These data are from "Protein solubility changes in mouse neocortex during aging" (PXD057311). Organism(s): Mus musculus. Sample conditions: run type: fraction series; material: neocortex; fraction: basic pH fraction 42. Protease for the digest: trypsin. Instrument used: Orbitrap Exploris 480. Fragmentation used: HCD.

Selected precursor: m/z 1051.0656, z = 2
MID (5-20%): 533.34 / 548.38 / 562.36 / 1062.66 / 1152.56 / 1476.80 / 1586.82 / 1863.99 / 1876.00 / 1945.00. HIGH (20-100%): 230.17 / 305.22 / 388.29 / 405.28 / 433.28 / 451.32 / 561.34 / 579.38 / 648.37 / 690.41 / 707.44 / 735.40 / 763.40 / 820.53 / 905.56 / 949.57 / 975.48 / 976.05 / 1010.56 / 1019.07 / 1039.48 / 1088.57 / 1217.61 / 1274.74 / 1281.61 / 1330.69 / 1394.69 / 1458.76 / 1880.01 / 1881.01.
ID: (+304.21)-QQSDM(+15.99)ELEIQQK(+304.21)
P(correct): 99%
Theoretical neutral mass: 2100.1018 Da | Precursor error: +7.1 ppm | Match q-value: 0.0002 | Protein: Isoleucine--tRNA ligase, mitochondrial (Iars2, Q8BIJ6)
Assigned peaks: 305.22 -> tag ion, 405.28 -> a_1, 433.28 -> b_1, 451.32 -> y_1, 533.34 -> a_2, 561.34 -> b_2, 562.36 -> y_2-NH3, 579.38 -> y_2, 648.37 -> b_3, 690.41 -> y_3-NH3, 707.44 -> y_3, 735.40 -> a_4, 763.40 -> b_4, 820.53 -> y_4, 949.57 -> y_5, 975.48 -> b_6-CH4SO, 1019.07 -> p-CH4SO++, 1039.48 -> b_6, 1062.66 -> y_6, 1088.57 -> b_7-CH4SO, 1152.56 -> b_7, 1217.61 -> b_8-CH4SO, 1274.74 -> y_8-CH4SO, 1281.61 -> b_8, 1330.69 -> b_9-CH4SO, 1394.69 -> b_9, 1458.76 -> b_10-CH4SO, 1476.80 -> y_10-CH4SO, 1586.82 -> b_11-CH4SO